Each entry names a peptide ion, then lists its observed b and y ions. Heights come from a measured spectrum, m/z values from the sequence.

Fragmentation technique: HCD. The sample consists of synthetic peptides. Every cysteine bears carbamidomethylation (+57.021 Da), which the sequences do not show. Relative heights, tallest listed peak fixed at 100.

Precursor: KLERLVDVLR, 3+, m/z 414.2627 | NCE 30
175.119 → 10 = y1
288.203 → 3 = y2
370.245 → 2 = b6^2
387.271 → 15 = y3
427.758 → 3 = b7^2
435.780 → 6 = y7^2
500.301 → 35 = y8^2
502.298 → 9 = y4
556.843 → 100 = y9^2
601.367 → 2 = y5
714.451 → 1 = y6

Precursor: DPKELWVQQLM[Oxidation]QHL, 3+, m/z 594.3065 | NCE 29
132.102 → 63 = y1
213.087 → 6 = b2
269.161 → 24 = y2
272.631 → 2 = y4^2
329.173 → 9 = y5^2
341.182 → 5 = b3
385.198 → 30 = b6^2
393.202 → 4 = y6^2
397.219 → 12 = y3
434.732 → 13 = b7^2
457.232 → 10 = y7^2
470.225 → 8 = b4
498.761 → 11 = b8^2
506.766 → 6 = y8^2
544.255 → 44 = y4
562.790 → 12 = b9^2
583.309 → 26 = b5
657.339 → 47 = y5
769.388 → 100 = b6
785.397 → 42 = y6
833.443 → 6 = y13^2
868.456 → 34 = b7
913.456 → 22 = y7
996.515 → 6 = b8
1012.524 → 5 = y8

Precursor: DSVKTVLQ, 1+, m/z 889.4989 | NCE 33
147.076 → 8 = y1
203.066 → 19 = b2
260.160 → 7 = y2
302.135 → 19 = b3
430.230 → 38 = b4
531.277 → 100 = b5
588.372 → 20 = y5
630.346 → 44 = b6
687.440 → 4 = y6
743.430 → 23 = b7

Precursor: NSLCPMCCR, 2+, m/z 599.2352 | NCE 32
175.119 → 4 = y1
202.082 → 17 = b2
315.166 → 26 = b3
335.150 → 2 = y2
362.140 → 9 = y5^2
442.156 → 10 = y6^2
475.197 → 2 = b4
495.180 → 4 = y3
626.221 → 4 = y4
723.273 → 100 = y5
883.304 → 53 = y6
996.388 → 12 = y7
1083.420 → 1 = y8

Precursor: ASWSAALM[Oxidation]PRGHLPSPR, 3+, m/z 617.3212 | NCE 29
159.076 → 6 = b2
175.119 → 3 = y1
272.172 → 1 = y2
345.156 → 1 = b3
432.188 → 2 = b4
456.257 → 4 = y4
508.791 → 11 = y9^2
569.341 → 1 = y5
582.309 → 9 = y10^2
638.851 → 20 = y11^2
674.369 → 39 = y12^2
709.888 → 56 = y13^2
753.404 → 100 = y14^2
838.422 → 1 = b16^2
846.444 → 21 = y15^2
889.960 → 4 = y16^2

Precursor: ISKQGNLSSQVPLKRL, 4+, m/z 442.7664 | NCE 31
201.123 → 4 = b2
288.203 → 3 = y2
313.721 → 31 = y5^2
314.674 → 2 = b6^2
363.255 → 3 = y6^2
416.298 → 5 = y3
470.801 → 12 = y8^2
514.317 → 31 = y9^2
523.314 → 7 = y14^3
529.382 → 6 = y4
546.321 → 3 = b15^3
552.325 → 36 = y15^3
570.859 → 8 = y10^2
626.435 → 100 = y5
627.880 → 3 = y11^2
628.341 → 9 = b6
656.391 → 16 = y12^2
720.420 → 17 = y13^2
725.503 → 11 = y6
853.562 → 3 = y7
940.594 → 4 = y8
1027.626 → 3 = y9

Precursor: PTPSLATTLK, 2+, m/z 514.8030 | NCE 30
147.113 → 4 = y1
199.108 → 40 = b2
361.245 → 3 = y3
415.753 → 71 = y8^2
462.292 → 5 = y4
466.277 → 7 = y9^2
533.329 → 7 = y5
646.413 → 9 = y6
733.445 → 17 = y7
830.498 → 100 = y8
931.546 → 9 = y9